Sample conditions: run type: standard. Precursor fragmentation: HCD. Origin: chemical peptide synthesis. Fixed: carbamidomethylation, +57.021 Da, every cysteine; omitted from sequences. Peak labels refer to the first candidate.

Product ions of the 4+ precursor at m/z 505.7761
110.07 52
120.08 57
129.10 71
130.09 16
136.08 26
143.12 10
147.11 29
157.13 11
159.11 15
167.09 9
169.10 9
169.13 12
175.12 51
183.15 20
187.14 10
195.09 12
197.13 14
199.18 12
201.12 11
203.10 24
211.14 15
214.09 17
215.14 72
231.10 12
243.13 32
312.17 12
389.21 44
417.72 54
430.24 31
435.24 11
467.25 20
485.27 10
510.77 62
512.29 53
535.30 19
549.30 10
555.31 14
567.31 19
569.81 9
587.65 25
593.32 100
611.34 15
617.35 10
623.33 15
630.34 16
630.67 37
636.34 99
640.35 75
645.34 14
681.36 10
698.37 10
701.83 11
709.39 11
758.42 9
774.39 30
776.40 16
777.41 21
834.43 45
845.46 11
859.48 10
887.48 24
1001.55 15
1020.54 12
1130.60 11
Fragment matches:
175.12 → y1
312.17 → y2
512.29 → y4
640.35 → y5
777.41 → y6
389.21 → y6++
834.43 → y7
417.72 → y7++
467.25 → y8++
1020.54 → y9
510.77 → y9++
567.31 → y10++
555.31 → y14+++
593.32 → y15+++
636.34 → y16+++
243.13 → b2
774.39 → b6
887.48 → b7
623.33 → y5-NH3
435.24 → b7-H2O++
215.14 → a2
859.48 → a7
167.09 → int(GH-CO)
195.09 → int(GH)
201.12 → int(LS)
110.07 → immonium H
120.08 → immonium F
Potential peptides:
- LENFRNLLSVGHQSLHR (prob. 99%)
Mods: none | Matched intensity: 62% | Backbone bonds with an ion: 13 of 16 | Residues whose order the peaks leave open: F4-N6, S14-L15